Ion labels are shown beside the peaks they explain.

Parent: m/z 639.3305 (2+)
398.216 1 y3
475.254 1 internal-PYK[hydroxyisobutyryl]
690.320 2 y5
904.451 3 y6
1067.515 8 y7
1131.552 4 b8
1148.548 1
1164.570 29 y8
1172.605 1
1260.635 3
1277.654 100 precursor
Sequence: IPYK[hydroxyisobutyryl]YEHNK (90%)
Modified residues: hydroxyisobutyrylation on K4
Backbone bonds with an ion: 6 of 8
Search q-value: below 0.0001
Residues the ladder does not order: Y5-E6, H7-N8

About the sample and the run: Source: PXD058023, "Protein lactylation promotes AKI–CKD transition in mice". Sample source (organism): Mus musculus. Conditions of this sample: material: kidney. enzyme=trypsin. Analysis was carried out on timsTOF Pro. Charge deconvolution was applied to those fragments whose charge was readable.